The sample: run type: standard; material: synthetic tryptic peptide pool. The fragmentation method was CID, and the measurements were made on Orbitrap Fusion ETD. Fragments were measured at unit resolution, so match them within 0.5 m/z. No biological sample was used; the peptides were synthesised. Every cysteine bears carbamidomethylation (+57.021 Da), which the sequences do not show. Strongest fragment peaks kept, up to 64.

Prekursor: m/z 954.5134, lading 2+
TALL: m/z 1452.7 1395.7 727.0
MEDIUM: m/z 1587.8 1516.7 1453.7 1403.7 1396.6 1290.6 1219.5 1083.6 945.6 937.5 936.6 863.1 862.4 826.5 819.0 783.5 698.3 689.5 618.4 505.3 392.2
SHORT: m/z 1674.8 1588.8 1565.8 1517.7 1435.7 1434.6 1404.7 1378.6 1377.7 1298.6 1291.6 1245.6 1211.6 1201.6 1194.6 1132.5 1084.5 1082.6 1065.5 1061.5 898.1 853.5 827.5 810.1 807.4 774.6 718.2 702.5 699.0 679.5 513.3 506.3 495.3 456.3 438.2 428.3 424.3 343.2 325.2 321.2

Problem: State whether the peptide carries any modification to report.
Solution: No modifications to list.

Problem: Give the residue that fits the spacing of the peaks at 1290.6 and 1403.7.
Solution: A gap of 113.1 fits leucine or isoleucine (L/I), residue mass 113.1.

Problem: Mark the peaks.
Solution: 321.2 (y3 +SSK) | 392.2 (y4 +A) | 505.3 (y5 +L) | 618.4 (y6 +I) | 826.5 (y8 +HA) | 1083.6 (y10 +EQ) | 1211.6 (y11 +Q) | 1298.6 (y12 +S) | 1395.7 (y13 +P) | 698.3 (y13++) | 1452.7 (y14 +G) | 727.0 (y14++) | 1565.8 (y15 +L) | 783.5 (y15++) | 819.0 (y16++ +A) | 862.4 (y17++ +S) | 898.1 (y18++ +A) | 343.2 (b4) | 456.3 (b5 +L) | 513.3 (b6 +G) | 1082.6 (b11) | 1219.5 (b12 +H) | 1290.6 (b13 +A) | 1403.7 (b14 +I) | 702.5 (b14++) | 1516.7 (b15 +L) | 1587.8 (b16 +A) | 1674.8 (b17 +S) | 1194.6 (y11-NH3) | 1377.7 (y13-H2O) | 1434.6 (y14-H2O) | 853.5 (y17-H2O++) | 325.2 (b4-H2O) | 438.2 (b5-H2O) | 495.3 (b6-H2O) | 679.5 (b8-H2O) | 807.4 (b9-H2O) | 1201.6 (b12-H2O) | 428.3 (a5) | 689.5 (y7 or y13-H2O++) | 945.6 (prec-H2O++) | 506.3 (y5 13C) | 827.5 (y8 13C) | 1084.5 (y10 13C) | 1291.6 (b13 13C) | 1396.6 (y13 13C) | 1404.7 (b14 13C) | 1453.7 (y14 13C) | 1517.7 (b15 13C) | 1588.8 (b16 13C)

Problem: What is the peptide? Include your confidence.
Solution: LASALGPSQEQHAILASSK
P(correct): 0.99